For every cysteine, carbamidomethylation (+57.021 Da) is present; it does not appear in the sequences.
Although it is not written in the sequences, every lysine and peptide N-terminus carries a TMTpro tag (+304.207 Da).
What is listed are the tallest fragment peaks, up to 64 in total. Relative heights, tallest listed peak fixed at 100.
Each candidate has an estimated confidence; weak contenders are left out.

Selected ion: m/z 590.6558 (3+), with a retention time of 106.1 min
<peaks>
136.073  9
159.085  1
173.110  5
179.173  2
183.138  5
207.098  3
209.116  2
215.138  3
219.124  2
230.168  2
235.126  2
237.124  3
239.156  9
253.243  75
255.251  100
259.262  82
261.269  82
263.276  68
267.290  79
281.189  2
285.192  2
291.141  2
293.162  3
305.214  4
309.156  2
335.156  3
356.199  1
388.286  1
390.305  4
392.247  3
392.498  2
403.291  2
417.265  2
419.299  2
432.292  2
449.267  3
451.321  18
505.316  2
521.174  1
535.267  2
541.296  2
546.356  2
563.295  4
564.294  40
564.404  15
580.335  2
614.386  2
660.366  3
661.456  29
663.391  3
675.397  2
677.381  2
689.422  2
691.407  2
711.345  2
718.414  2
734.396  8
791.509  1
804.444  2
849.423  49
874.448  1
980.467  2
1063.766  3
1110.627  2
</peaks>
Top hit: SGDLGDMEPLK
Estimated confidence: very high
Modifications: only the fixed ones
Calculated monoisotopic mass: 1768.9526 Da
Precursor error: -4.0 ppm
Intensity explained: 22%
Backbone bonds with an ion: 10 of 10
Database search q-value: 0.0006
Protein: Catenin delta-1 isoform X9 (Ctnnd1, A0A9J7JUF5)
Position in protein: 920-930
Matched peaks: 305.214 -> intact tag | 392.247 -> b1 | 449.267 -> b2 | 451.321 -> y1 | 564.294 -> b3 | 564.404 -> y2 | 661.456 -> y3 | 677.381 -> b4 | 734.396 -> b5 | 849.423 -> b6 | 980.467 -> b7

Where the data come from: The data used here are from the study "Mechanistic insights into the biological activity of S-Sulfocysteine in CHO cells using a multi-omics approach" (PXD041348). The sample was sourced from Cricetulus griseus. The study examines how S-sulfocysteine, a cysteine derivative used in feeds, is taken up and metabolized by antibody-producing CHO-K1 GS cells during a fed-batch process. Cells fed cysteine or S-sulfocysteine were sampled over culture days for metabolomics and TMT-based proteomics. These runs are high-pH fractions of one TMT-multiplexed day-10 proteome sample. Sample details: run type: fraction series; strain: CHO-K1 GS; material: cells; extract: tryptic peptides, high pH reversed-phase fraction; fraction: fraction 2. Digest: trypsin. Run on timsTOF Pro.